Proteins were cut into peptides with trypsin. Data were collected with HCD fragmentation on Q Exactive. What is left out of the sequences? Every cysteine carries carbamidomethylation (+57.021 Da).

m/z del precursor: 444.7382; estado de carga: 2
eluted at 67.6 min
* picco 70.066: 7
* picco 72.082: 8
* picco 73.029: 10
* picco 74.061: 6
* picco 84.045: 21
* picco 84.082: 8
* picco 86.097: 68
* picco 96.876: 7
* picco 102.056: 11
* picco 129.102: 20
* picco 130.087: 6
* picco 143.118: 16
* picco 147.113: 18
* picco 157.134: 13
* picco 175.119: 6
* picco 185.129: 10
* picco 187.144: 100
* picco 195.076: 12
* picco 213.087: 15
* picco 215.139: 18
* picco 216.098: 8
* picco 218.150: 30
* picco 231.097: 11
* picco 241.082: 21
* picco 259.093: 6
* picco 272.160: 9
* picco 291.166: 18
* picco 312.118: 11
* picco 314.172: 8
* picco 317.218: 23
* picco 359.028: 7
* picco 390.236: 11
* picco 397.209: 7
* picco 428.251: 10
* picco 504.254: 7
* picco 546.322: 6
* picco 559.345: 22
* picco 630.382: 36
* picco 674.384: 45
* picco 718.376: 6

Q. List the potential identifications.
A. EEALEVAK
Certainty: near certain, 99%
Runners-up: n/a

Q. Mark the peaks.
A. y1+ = 147.113, y2+ = 218.150, y3+ = 317.218, y5+ = 559.345, y6+ = 630.382, b2+ = 259.093, y1-H2O+ = 129.102, y1-NH3+ = 130.087, y4-H2O+ = 428.251, b2-H2O+ = 241.082, b3-H2O+ = 312.118, a1+ = 102.056, a2+ = 231.097, internal-AL-CO = 157.134, internal-AL = 185.129, internal-EAL = 314.172, immonium V = 72.082, immonium E-H2O = 84.045, immonium K-NH3 = 84.082, immonium L/I = 86.097

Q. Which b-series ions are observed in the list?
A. b2.

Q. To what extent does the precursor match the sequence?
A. The m/z should be 444.7373 in theory, so the error is +2.1 ppm.

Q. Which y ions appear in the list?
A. y1, y2, y3, y5 and y6.

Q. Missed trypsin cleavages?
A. None.